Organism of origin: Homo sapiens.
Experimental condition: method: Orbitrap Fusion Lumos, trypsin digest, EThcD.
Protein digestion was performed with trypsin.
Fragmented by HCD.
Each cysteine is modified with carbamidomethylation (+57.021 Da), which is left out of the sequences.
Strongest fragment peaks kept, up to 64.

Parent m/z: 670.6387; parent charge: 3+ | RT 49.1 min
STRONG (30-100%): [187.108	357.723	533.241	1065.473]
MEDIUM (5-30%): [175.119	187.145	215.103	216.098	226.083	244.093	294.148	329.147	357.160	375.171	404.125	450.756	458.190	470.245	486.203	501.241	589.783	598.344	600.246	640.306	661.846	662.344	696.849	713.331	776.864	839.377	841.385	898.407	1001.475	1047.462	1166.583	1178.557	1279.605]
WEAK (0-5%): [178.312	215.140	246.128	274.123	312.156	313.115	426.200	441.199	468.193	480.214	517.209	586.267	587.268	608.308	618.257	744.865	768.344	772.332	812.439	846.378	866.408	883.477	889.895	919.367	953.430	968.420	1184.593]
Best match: DVNECLTIPEACKGEM[Oxidation]K
Estimated probability: 0.99
Mods: oxidation on M16 | Monoisotopic mass: 2008.8904 Da | Share of listed intensity explained: 74% | Backbone bonds with an ion: 13 of 16 | Taxon: Homo sapiens | Neutral mass: 2008.894 Da | Order taken from the database: D1-V2, G14-E15, M16-K17
Labelled peaks: 1065.473: y9; 187.108: a2; 533.241: y9^2; 1001.475: y9-CH4SO; 215.103: b2; 776.864: y13^2; 898.407: y15^2; 640.306: y11^2; 244.093: internal-NE; 696.849: y12^2; 357.160: internal-CLT-H2O; 329.147: b3; 589.783: y10^2; 404.125: internal-NEC; 1279.605: y11; 1178.557: y10; 375.171: internal-CLT; 501.241: y9-CH4SO^2; 458.190: b4; 839.377: y7; 841.385: y14^2; 226.083: internal-NE-H2O; 216.098: internal-NE-CO; 187.145: internal-LT-CO; 1047.462: y9-H2O; 294.148: y2; 274.123: internal-CL; 480.214: y4; 215.140: internal-LT; 968.420: y8; 768.344: y6; 744.865: y13-CH4SO^2; 889.895: y15-NH3^2; 586.267: internal-PEACK; 246.128: internal-CL-CO; 608.308: y5; 866.408: y15-CH4SO^2; 517.209: internal-NECL